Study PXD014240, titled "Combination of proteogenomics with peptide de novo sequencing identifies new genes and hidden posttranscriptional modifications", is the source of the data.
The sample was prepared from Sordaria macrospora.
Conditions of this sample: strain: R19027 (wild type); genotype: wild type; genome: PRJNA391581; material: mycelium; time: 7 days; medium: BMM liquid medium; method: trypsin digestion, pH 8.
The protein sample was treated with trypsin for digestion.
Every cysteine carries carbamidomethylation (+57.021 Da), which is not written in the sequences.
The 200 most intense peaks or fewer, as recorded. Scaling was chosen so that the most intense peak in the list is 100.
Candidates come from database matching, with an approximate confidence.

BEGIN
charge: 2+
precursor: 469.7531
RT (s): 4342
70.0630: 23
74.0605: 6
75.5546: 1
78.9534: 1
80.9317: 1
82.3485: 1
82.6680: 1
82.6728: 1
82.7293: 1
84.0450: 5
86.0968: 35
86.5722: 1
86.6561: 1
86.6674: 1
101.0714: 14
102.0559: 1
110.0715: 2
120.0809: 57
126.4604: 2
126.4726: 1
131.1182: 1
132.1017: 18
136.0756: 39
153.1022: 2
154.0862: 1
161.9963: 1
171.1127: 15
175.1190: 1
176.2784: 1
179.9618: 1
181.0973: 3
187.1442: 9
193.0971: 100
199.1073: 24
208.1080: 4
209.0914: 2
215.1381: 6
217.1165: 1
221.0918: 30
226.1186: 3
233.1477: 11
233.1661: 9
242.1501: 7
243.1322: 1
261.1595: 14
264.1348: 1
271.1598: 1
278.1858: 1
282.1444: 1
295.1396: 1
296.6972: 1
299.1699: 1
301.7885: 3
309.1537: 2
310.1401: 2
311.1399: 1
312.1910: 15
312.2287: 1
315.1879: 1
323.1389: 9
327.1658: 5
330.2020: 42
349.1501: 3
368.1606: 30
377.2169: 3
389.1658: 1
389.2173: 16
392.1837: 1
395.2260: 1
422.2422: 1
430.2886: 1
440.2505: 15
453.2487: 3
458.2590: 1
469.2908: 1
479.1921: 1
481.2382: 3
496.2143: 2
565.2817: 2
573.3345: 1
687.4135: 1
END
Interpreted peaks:
* 132.1017 = y1
* 233.1477 = y2
* 330.2020 = y3
* 458.2590 = y4
* 221.0918 = b2
* 368.1606 = b3
* 481.2382 = b4
* 215.1381 = y2-H2O
* 312.1910 = y3-H2O
* 440.2505 = y4-H2O
* 193.0971 = a2
* 453.2487 = a4
* 171.1127 = int PT-CO
* 181.0973 = int PT-H2O
* 199.1073 = int PT
* 226.1186 = int QP
* 233.1661 = int FI-CO
* 242.1501 = int IQ
* 261.1595 = int FI
* 309.1537 = int QPT-H2O
* 311.1399 = int YF
* 327.1658 = int QPT
* 389.2173 = int FIQ
* 70.0630 = immonium P
* 74.0605 = immonium T
* 84.0450 = immonium Q-NH3
* 86.0968 = immonium L/I
* 101.0714 = immonium Q
* 120.0809 = immonium F
* 136.0756 = immonium Y
Likeliest peptide: GYFIQPTI
Assignment confidence: 99%
Chemical formula: C46H67N9O12; Precursor error: +0.8 ppm; Cleavages seen: 6 of 7; From protein: Aldehyde dehydrogenase (SMACR_08869, A0A8S8ZEQ2); Protein positions: 376-383; Taxon: Sordaria macrospora; Measured neutral mass: 937.492 Da; Termini: one end was not made by the enzyme; Residues the ladder does not order: G1-Y2